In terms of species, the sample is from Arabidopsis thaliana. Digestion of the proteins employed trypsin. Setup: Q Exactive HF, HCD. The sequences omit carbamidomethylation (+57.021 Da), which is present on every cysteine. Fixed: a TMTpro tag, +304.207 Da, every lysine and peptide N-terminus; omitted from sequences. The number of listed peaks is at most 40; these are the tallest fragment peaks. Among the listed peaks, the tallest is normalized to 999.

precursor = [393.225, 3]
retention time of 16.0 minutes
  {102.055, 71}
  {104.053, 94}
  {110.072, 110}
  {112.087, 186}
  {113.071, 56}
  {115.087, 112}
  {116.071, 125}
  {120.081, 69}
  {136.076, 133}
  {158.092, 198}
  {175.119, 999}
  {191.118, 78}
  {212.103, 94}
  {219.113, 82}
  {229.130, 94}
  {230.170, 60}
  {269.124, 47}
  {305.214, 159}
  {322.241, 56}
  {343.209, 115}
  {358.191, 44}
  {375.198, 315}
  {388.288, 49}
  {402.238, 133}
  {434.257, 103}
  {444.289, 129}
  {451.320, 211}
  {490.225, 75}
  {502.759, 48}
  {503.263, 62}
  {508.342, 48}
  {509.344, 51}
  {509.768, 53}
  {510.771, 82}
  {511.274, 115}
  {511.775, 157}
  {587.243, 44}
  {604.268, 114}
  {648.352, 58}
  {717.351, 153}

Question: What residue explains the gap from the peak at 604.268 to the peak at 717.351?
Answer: A difference of 113.083 is observed; it matches leucine or isoleucine (L/I), residue mass 113.084.

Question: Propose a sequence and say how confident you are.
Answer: RLNDAER, 0.99

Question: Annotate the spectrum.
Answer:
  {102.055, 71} imm. E
  {104.053, 94} none
  {110.072, 110} none
  {112.087, 186} imm. R-NH3
  {113.071, 56} none
  {115.087, 112} none
  {116.071, 125} none
  {120.081, 69} none
  {136.076, 133} none
  {158.092, 198} y1-NH3
  {175.119, 999} y1
  {191.118, 78} none
  {212.103, 94} none
  {219.113, 82} none
  {229.130, 94} none
  {230.170, 60} none
  {269.124, 47} none
  {305.214, 159} tag ion
  {322.241, 56} none
  {343.209, 115} none
  {358.191, 44} none
  {375.198, 315} y3
  {388.288, 49} none
  {402.238, 133} b4^2+
  {434.257, 103} none
  {444.289, 129} none
  {451.320, 211} none
  {490.225, 75} y4
  {502.759, 48} none
  {503.263, 62} none
  {508.342, 48} none
  {509.344, 51} none
  {509.768, 53} none
  {510.771, 82} none
  {511.274, 115} none
  {511.775, 157} none
  {587.243, 44} y5-NH3
  {604.268, 114} y5
  {648.352, 58} none
  {717.351, 153} y6

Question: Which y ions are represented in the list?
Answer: y1, y3, y4, y5 and y6.

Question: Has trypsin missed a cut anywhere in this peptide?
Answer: Missed sites: 1, after R1.